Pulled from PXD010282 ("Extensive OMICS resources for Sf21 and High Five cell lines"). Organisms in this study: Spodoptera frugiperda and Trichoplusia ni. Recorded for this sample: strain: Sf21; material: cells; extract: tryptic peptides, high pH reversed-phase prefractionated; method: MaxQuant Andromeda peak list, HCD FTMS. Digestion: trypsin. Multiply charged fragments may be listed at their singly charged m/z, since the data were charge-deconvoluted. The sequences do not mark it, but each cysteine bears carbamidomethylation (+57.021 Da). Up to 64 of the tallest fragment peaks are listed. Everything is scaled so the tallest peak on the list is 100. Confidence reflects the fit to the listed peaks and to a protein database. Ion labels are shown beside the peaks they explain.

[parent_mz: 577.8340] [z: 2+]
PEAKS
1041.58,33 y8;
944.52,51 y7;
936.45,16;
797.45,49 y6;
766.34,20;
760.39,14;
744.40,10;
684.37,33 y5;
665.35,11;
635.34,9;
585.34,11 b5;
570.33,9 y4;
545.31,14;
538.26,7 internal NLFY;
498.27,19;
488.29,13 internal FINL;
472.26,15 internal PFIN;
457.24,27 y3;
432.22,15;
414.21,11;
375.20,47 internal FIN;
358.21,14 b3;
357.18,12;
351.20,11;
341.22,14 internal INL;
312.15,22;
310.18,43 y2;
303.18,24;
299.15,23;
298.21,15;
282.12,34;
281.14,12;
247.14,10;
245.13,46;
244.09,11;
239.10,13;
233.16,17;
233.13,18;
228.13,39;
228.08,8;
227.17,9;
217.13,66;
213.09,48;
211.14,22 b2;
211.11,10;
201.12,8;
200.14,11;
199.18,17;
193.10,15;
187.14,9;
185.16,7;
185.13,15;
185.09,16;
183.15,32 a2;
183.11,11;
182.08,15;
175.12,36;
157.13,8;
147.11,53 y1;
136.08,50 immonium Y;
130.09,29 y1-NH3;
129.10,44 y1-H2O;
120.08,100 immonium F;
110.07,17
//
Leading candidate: LPFINLFYK
Match confidence: high
Other contenders: none found
Modified residues: none
Calculated monoisotopic mass: 1153.6536 Da
Backbone bonds with an ion: 8 of 8
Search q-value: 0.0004
Protein match: Protein DENND6A (LOC118277527, A0A2H1WWP8)
Precursor neutral mass: 1153.653 Da
Order taken from the database: none